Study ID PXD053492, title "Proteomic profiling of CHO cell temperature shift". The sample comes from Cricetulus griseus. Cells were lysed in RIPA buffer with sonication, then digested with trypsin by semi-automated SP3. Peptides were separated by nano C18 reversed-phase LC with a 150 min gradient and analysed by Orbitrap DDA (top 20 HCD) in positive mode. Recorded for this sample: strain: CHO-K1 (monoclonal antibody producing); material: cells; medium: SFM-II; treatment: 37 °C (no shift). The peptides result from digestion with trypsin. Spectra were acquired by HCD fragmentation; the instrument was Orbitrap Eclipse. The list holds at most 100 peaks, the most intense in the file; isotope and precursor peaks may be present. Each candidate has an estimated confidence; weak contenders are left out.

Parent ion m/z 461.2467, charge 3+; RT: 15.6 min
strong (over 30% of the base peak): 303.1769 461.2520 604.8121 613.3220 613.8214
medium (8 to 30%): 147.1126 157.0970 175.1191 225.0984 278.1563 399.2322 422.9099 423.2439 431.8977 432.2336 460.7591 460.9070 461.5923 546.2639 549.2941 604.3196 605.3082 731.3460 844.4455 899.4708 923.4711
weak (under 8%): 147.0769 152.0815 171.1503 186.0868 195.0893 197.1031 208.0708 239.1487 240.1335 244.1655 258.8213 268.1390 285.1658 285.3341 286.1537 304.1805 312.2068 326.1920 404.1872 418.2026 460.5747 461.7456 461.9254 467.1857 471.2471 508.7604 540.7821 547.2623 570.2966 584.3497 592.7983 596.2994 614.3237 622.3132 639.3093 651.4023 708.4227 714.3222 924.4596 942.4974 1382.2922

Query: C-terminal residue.
That is arginine (R).

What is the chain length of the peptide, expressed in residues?
Residue count: 12.

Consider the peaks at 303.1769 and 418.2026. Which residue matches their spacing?
The separation is 115.0257, consistent with aspartate (D) at residue mass 115.0269.

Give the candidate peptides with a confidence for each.
GVQRPLGQQDQR [firm]

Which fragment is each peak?
157.0970 b2+, 175.1191 y1+, 186.0868 int. GQ, 285.1658 y2-H2O+, 286.1537 y2-NH3+, 303.1769 y2+, 304.1805 y2+ isotope, 418.2026 y3+, 461.2520 precursor+++, 471.2471 y8++, 540.7821 y9-NH3++, 546.2639 y4+, 547.2623 y4+ isotope, 549.2941 y9++, 604.3196 b11++, 604.8121 y10-NH3++, 605.3082 y10-NH3++ isotope, 613.3220 y10++, 613.8214 y10++ isotope, 614.3237 y10++ 2nd isotope, 639.3093 int. PLGQQD, 651.4023 b6+, 708.4227 b7+, 714.3222 y6-NH3+, 731.3460 y6+, 923.4711 y8-H2O+, 924.4596 y8-NH3+